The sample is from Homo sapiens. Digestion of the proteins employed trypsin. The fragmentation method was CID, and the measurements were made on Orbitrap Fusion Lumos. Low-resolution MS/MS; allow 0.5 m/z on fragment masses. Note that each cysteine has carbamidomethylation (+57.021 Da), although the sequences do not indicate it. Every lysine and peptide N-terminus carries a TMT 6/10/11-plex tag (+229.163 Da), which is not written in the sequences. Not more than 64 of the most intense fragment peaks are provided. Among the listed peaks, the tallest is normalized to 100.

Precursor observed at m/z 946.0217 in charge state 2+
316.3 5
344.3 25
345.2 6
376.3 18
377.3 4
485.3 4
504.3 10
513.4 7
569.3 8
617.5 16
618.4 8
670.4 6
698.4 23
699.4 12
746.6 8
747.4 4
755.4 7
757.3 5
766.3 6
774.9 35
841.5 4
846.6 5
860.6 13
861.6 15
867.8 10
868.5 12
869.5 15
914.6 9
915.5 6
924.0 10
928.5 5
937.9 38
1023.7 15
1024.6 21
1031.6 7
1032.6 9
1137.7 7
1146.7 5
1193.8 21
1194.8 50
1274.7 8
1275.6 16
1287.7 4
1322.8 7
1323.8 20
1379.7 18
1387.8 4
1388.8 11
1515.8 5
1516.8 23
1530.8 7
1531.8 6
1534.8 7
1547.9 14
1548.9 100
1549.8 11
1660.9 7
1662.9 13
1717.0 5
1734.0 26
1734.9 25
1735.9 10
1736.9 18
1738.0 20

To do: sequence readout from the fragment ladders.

For precursor m/z 946.0217 and charge 2+: neutral mass 1890.029 Da.

The y-ion series, read from the C-terminus, with a start of 19.018 (water plus a proton):
y1 376.3: +357.3 = K(+229.16)
y2 504.3: +128.0 = Q
y3 617.5: +113.2 = L/I
y4 746.6: +129.1 = E
y5 860.6: +114.0 = N
y6 1023.7: +163.1 = Y
y8 1193.8: +170.1 = a gap that may be A + V, or G + L/I (this step gives no order)
y9 1322.8: +129.0 = E
y11 1547.9: +225.1 = a gap that may be P + Q (this step gives no order)
From the final y ion to the whole peptide (MH+): 343.1 = N with the terminal +229.16

The b-ion series, read from the N-terminus, with a start of 1.007 (one proton):
b1 344.3: +343.3 = N with the terminal +229.16
b3 569.3: +225.0 = a gap that may be P + Q (this step gives no order)
b4 698.4: +129.1 = E
b5 755.4: +57.0 = G
b6 868.5: +113.1 = L/I
b7 1031.6: +163.1 = Y
b9 1274.7: +243.1 = a gap that may be D + Q, or E + N, or G + W, or R + S (this step gives no order)
b10 1387.8: +113.1 = L/I
b11 1515.8: +128.0 = Q
Subtract the last b ion from the whole peptide (MH+, less water): 357.2 = K(+229.16)

The steps fix N[225.0]EGLYNELQK, where a mass stands for residues that they leave open. Each L may be isoleucine.

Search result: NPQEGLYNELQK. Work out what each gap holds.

Gap 225.0 -> PQ (225.111)
Peptide mass: 1890.025 Da (calculated).

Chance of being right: 99%
Fragment annotation: {"a_1": 316.3, "b_1": 344.3, "y_1": 376.3, "y_1 13C": 377.3, "y_2": 504.3, "b_3": 569.3, "y_3": 617.5, "y_3 13C": 618.4, "a_4": 670.4, "b_4": 698.4, "b_4 13C": 699.4, "y_4": 746.6, "b_5": 755.4, "y_11^2": 774.9, "y_5": 860.6, "b_6": 868.5, "y_6": 1023.7, "b_7": 1031.6, "y_8": 1193.8, "b_9": 1274.7, "y_9": 1322.8, "b_10": 1387.8, "b_11": 1515.8, "y_11-17": 1530.8, "y_11-17 13C": 1531.8, "y_11": 1547.9}